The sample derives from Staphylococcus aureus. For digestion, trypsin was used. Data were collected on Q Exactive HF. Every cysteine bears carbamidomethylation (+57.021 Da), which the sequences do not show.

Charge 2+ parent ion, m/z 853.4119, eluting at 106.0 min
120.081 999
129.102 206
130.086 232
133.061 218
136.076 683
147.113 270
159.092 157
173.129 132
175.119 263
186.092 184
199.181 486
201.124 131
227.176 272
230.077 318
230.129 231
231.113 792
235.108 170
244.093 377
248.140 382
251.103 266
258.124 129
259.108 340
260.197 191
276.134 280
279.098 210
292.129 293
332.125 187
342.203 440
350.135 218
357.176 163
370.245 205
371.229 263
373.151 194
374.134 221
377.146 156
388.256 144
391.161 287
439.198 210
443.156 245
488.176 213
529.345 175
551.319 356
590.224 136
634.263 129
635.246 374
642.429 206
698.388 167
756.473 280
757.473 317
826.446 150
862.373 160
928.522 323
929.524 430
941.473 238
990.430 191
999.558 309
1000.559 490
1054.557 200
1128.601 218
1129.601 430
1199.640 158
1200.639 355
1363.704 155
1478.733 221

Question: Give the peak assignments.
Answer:
147.113 y1 +K
260.197 y2 +I
388.256 y3 +Q
551.319 y4 +Y
698.388 y5 +F
826.446 y6 +Q
941.473 y7 +D
1054.557 y8 +L
276.134 b2 +QF
391.161 b3 +D
129.102 y1-H2O
130.086 y1-NH3
370.245 y3-H2O
371.229 y3-NH3
258.124 b2-H2O
259.108 b2-NH3
373.151 b3-H2O
374.134 b3-NH3
488.176 b4-NH3
634.263 b5-H2O
635.246 b5-NH3
862.373 b7-H2O
990.430 b8-H2O
248.140 a2
357.176 LDQ internal
377.146 FDN internal
439.198 QFY internal
120.081 immonium F
136.076 immonium Y

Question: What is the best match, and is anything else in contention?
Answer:
#1 QFDNFLDQFYQIK 0.99
Further peaks fit a co-eluting peptide: LLDYAEAGDNIGALLR [z=2] - y1 175.119, b2 227.176, b3 342.203, y5 529.345, y6 642.429, y7 756.473, y9 928.522, y10 999.558, y11 1128.601, y12 1199.640